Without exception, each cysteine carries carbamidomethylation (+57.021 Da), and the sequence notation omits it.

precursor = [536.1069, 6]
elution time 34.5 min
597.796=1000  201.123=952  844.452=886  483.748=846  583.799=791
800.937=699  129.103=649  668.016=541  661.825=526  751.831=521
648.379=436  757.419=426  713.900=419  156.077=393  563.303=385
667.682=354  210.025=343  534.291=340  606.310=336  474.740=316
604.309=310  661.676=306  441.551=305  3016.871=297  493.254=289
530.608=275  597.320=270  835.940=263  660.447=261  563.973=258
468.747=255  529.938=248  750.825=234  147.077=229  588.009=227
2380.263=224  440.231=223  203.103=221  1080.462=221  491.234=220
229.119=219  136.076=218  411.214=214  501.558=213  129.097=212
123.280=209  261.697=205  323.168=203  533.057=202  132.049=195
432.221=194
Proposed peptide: DVRSQRHSPMQTTSSSMNERKKGRPPTL
How sure: good
Could also be: nothing close
Modifications: none | Monoisotopic mass: 3210.6098 Da | Bond coverage: 9 of 27 | From protein: Chromodomain-helicase-DNA-binding protein 7 (LOC113501251, A0A7E5WBN9) | Location: 3158-3185 | Species: Trichoplusia ni | Order not shown by the fragments: D1-H7, P9-M10, N18-L28
Fragment assignments: 440.23 (b(7) 2+) | 441.55 (b(11) 3+) | 474.74 (b(8)-H2O 2+) | 483.75 (b(8) 2+) | 534.29 (y(14) 3+) | 563.30 (y(15) 3+) | 597.80 (b(10) 2+) | 648.38 (y(11) 2+) | 661.83 (b(11) 2+) | 713.90 (y(12) 2+) | 757.42 (y(13) 2+) | 800.94 (y(14) 2+) | 835.94 (y(15)-NH3 2+) | 844.45 (y(15) 2+)

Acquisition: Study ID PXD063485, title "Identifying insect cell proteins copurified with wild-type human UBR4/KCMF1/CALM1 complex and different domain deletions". The sample was prepared from Trichoplusia ni. Sample details: strain: High Five cells; material: purified recombinant human UBR4/KCMF1/CALM1 complex with copurified insect proteins; extract: HisTrap affinity and size-exclusion purification. Proteolysis was carried out with Asp-N. Run on Orbitrap Exploris 480, fragmented with HCD.